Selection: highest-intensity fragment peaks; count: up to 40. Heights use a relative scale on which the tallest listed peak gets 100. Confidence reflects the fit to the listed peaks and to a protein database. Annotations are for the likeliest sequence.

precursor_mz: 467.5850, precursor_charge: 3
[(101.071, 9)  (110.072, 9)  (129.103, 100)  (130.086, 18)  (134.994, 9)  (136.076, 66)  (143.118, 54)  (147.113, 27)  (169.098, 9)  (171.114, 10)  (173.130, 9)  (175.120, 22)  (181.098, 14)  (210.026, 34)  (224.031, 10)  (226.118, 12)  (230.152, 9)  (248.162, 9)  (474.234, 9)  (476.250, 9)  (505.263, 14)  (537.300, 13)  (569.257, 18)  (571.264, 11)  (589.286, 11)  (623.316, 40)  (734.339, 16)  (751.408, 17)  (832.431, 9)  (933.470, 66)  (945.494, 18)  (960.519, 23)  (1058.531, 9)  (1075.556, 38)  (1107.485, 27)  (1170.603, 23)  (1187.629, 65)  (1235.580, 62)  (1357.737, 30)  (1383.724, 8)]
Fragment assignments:
mz,ion
110.072,Imm-H
129.103,y1-H2O
130.086,y1-NH3
147.113,y1
230.152,y2-H2O
248.162,y2
476.250,y4
537.300,y9++
623.316,y5
751.408,y6
945.494,y8
1170.603,y10-NH3
1187.629,y10
Peptide call: [Carbamyl]-GINKGHKFNNTK (leaning, 75%)
Measured neutral mass: 1399.733 Da

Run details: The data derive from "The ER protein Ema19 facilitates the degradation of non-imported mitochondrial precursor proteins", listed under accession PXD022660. The study covers Chlamydomonas reinhardtii and Saccharomyces cerevisiae. Experimental condition: material: cell lysate; medium: full medium with 2% glucose; extract: GFP-Trap co-immunoprecipitation, on-bead tryptic digest. The enzyme used for digestion was trypsin. Data acquired on Q Exactive HF. Fragment peaks have been charge-reduced to 1+ wherever their charge could be determined.